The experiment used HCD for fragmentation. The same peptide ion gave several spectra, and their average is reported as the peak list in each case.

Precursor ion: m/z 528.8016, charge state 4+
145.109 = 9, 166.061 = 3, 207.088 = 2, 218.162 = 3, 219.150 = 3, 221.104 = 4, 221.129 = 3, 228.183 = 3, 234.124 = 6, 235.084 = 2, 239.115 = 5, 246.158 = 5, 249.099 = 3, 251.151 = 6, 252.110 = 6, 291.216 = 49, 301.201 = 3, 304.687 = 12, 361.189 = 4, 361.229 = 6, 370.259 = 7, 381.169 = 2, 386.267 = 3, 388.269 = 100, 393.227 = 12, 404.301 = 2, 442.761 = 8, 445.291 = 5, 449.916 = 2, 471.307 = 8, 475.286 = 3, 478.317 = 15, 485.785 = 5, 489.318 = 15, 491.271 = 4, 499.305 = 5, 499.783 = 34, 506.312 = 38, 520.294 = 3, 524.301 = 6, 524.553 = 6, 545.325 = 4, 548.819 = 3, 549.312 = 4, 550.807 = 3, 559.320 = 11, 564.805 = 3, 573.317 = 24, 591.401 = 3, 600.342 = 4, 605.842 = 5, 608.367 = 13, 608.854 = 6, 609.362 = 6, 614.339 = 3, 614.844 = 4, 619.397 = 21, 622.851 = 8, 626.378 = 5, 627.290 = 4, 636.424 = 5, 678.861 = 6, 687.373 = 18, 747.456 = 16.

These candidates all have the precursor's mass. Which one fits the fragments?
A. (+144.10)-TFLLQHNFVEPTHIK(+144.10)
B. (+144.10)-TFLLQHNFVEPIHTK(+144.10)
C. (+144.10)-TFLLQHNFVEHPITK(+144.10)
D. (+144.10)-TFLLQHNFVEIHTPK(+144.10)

Answer: D ((+144.10)-TFLLQHNFVEIHTPK(+144.10)).

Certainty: 0.99
Annotated peaks:
145.109 → cleaved tag
218.162 → a1
221.104 → HT-H2O internal
239.115 → HT internal
246.158 → b1
251.151 → IH internal
252.110 → HN internal
291.216 → y1
304.687 → y4-H2O^2
361.189 → NFV internal
361.229 → y5-H2O^2
370.259 → y2-H2O
388.269 → y2
393.227 → b2
442.761 → b6^2
471.307 → y3-H2O
475.286 → y7-H2O^2
478.317 → a3
489.318 → y3
491.271 → b7-NH3^2
499.783 → b7^2
506.312 → b3
524.301 → p-H2O^4
524.553 → p-NH3^4
548.819 → y8-H2O^2
549.312 → y8-NH3^2
564.805 → b8-NH3^2
573.317 → b8^2
591.401 → a4
605.842 → y9-H2O^2
608.367 → y4-H2O
609.362 → y4-H2O M+1
614.339 → b9-NH3^2
614.844 → y9^2
619.397 → b4
622.851 → b9^2
626.378 → y4
678.861 → b10-NH3^2
687.373 → b10^2
747.456 → b5